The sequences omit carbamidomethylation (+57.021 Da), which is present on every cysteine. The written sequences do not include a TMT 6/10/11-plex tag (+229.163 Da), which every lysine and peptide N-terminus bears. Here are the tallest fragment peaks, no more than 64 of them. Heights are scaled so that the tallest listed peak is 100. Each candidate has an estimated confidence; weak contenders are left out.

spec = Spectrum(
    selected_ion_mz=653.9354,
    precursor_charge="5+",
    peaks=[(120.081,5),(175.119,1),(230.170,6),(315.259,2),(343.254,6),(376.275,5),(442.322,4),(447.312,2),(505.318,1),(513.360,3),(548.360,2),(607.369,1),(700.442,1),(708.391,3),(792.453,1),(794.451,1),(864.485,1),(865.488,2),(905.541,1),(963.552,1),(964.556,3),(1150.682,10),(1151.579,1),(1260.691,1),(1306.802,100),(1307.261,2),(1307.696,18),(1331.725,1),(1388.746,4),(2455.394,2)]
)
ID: HTGPGILSM[Oxidation]ANAGPNTNGSQFFICTAK (60%)
Neutral mass: 3264.641 Da
Fragment assignments: 230.170 tag ion, 120.081 imm(F), 376.275 y1, 1388.746 b13-CH4SO, 708.391 y4, 447.312 y2, 548.360 y3, 1260.691 b11-CH4SO, 905.541 b7, 792.453 b6, 1331.725 b12-CH4SO

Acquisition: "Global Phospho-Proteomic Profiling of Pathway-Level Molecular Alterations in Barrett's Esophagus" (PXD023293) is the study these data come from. The biological material was derived from Homo sapiens. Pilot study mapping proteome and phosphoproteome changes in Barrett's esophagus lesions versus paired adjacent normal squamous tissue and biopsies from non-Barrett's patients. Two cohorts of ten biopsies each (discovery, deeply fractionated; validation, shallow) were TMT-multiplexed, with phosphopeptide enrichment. Protein cleavage by trypsin. Instrument of acquisition: Q Exactive HF-X. Peaks come from MaxQuant's processed lists, in which most multiply charged fragments are given as 1+.